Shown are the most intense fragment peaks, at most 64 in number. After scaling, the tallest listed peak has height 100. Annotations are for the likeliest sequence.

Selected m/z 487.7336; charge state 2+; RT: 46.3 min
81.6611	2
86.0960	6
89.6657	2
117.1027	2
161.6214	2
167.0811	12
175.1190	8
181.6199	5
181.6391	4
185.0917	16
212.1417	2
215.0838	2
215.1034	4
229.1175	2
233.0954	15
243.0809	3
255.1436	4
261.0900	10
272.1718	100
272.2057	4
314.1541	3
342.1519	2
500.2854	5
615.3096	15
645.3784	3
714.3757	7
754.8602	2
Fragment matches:
- L/I immonium, 86.0960
- y1, 175.1190
- int. VD, 215.1034
- int. DI, 229.1175
- a2, 233.0954
- b2-H2O, 243.0809
- y2-NH3, 255.1436
- b2, 261.0900
- y2, 272.1718
- b3-H2O, 342.1519
- y4, 500.2854
- y5, 615.3096
- y6, 714.3757
Peptide matches:
1) EMVDIDPR (0.99)
Molecular formula: C40H67N11O15S
Calculated mass: 973.4539 Da
Precursor mass error: -1.3 ppm
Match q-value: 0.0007

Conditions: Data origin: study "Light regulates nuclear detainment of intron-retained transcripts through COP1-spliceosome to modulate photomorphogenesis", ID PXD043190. The sample was taken from Arabidopsis thaliana. Digestion: trypsin. Measured on Orbitrap Fusion (HCD).